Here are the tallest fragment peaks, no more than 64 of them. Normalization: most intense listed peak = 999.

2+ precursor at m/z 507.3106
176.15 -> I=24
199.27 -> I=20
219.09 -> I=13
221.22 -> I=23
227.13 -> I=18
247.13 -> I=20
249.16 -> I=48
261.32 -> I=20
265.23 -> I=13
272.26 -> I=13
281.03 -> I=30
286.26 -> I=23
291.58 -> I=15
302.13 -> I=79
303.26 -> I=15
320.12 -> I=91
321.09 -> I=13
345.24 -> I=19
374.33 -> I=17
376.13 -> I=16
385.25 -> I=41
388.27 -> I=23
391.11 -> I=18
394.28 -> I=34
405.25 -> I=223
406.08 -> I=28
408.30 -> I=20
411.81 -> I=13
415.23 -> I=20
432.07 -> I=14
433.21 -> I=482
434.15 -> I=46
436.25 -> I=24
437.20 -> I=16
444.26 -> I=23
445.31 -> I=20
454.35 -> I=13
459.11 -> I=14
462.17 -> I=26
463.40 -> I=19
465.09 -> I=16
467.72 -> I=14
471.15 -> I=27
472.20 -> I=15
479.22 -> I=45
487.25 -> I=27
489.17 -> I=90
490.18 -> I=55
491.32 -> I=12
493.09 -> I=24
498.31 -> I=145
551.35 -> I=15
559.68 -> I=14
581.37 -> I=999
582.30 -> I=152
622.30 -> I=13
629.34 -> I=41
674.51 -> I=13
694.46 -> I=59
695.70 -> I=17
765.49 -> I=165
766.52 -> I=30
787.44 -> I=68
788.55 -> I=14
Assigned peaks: y3 +PIR 385.25 | y5 +PV 581.37 | y6 +L 694.46 | y7 +A 765.49 | b2 +FT 249.16 | b3 +A 320.12 | b4 +L 433.21 | b6 +PV 629.34 | b3-H2O 302.13 | b4-H2O 415.23 | a2 221.22 | a4 405.25 | prec-H2O²⁺ 498.31 | b4+i 434.15 | y5+i 582.30 | y7+i 766.52
Ranking:
#1 FTALPVPIR (near certain)
Modifications: none
Molecular formula: C49H80N12O11
Precursor mass error: -0.3 ppm
Intensity explained: 71%
Bond coverage: 4 of 8
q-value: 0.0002
From protein: OmpA domain protein (MXAN_2090, Q1DAK4)
Residues: 203-211
Species: Myxococcus xanthus
Residues whose order the peaks leave open: F1-T2, P5-V6, P7-R9

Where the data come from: Biological source: Myxococcus xanthus DK 1622. Sample details: strain: DK1622; material: colony cells from interaction zone; medium: CTT agar (1.5%); pairing: wild type with wild type (non-boundary); genotype: wild type. The protease here was trypsin. Mass spectrometer: LTQ Orbitrap Velos. Fragmentation method: CID. Fragment tolerance: 0.5 m/z.